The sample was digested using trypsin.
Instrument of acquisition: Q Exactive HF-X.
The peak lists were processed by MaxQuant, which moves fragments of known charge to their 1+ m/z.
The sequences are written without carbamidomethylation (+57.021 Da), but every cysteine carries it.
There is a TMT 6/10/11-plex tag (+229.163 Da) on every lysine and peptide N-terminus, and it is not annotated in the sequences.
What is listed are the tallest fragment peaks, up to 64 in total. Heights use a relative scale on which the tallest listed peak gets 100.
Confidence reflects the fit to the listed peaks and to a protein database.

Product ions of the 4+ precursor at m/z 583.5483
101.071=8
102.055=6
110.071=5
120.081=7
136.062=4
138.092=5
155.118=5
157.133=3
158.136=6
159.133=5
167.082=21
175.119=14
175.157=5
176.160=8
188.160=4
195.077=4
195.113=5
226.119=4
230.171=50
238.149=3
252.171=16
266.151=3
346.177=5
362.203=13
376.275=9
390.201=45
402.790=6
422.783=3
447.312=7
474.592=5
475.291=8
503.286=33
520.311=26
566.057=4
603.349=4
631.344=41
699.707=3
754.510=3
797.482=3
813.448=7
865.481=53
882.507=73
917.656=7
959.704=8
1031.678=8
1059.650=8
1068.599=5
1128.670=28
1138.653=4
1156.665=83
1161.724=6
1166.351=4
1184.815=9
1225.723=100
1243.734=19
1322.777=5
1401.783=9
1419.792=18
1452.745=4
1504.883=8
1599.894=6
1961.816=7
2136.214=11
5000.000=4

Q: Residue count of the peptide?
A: Peptide length = 15 residues.

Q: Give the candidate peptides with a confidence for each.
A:
1) CLQLS[Phospho]PPS[Phospho]QSKLAQR: 0.95

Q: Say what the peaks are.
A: 175.119 y1 | 422.783 y5++ | 1059.650 y7 | 390.201 b1 | 503.286 b2 | 631.344 b3 | 1128.670 y8-H3PO4 | 1225.723 y9-H3PO4 | 1322.777 y10-H3PO4 | 813.448 b5-H3PO4 | 362.203 a1 | 475.291 a2 | 603.349 a3 | 101.071 Imm-Q | 230.171 intact tag